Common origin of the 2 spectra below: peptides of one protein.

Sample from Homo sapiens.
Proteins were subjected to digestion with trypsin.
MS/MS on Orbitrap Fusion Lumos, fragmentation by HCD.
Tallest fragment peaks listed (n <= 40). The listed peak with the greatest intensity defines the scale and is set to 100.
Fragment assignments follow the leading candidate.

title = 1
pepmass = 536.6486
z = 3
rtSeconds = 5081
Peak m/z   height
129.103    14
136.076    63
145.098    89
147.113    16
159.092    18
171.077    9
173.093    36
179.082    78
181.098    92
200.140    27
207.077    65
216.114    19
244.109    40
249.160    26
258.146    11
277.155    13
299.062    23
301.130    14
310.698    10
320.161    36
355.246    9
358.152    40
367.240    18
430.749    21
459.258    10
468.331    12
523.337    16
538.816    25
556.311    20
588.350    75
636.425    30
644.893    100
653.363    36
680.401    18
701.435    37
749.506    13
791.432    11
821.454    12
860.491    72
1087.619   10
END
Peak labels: y1 +K = 147.113, y4 +PSQ = 459.258, y5 +P = 556.311, y6 +P = 653.363, y8 +PA = 821.454, y10++ +VR = 538.816, y11++ +V = 588.350, y12++ +I = 644.893, y13++ +L = 701.435, b1 +[+43.0058]-Y = 207.077, b2 +L = 320.161, y1-H2O = 129.103, y2-NH3 = 258.146, y3-NH3++ = 173.093, a1 = 179.082, internal-VVR = 355.246, internal-IVVR = 468.331, imm Y = 136.076
Top candidate: [+43.0058]-YLIVVRPAPPPSQK - 85%

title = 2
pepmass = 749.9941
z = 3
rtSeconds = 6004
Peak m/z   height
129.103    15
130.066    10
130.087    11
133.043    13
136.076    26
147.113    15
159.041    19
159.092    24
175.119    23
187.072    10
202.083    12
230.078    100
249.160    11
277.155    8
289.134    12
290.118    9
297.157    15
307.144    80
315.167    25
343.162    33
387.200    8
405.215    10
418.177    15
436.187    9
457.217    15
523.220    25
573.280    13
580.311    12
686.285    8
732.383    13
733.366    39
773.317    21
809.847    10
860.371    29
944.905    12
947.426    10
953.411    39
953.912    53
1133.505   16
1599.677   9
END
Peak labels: y1 +K = 147.113, y2 +C[+57.0215] = 307.144, y3 +E = 436.187, y4 +S = 523.220, y5 +Y = 686.285, y6 +S = 773.317, y13++ = 809.847, y14++ +T = 860.371, y15++ +W = 953.411, b1 +[+43.0058]-D = 159.041, b2 +A = 230.078, b3 +I = 343.162, y1-H2O = 129.103, y1-NH3 = 130.087, y2-H2O = 289.134, y2-NH3 = 290.118, y3-H2O = 418.177, y15-NH3++ = 944.905, a2 = 202.083, a3 = 315.167, internal-TER = 387.200, internal-WTER = 573.280, imm C(cam) = 133.043, imm Y = 136.076, imm W = 159.092, y15++ iso1 = 953.912
Top candidate: [+43.0058]-DAIWTERPFNSDSYSEC[+57.0215]K - 90%

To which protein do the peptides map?
Target of Nesh-SH3 (ABI3BP, Q7Z7G0).

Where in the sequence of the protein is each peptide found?
YLIVVRPAPPPSQK (92-105), DAIWTERPFNSDSYSECK (939-956).

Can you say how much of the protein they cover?
Coverage = 32/1068 residues = 3%.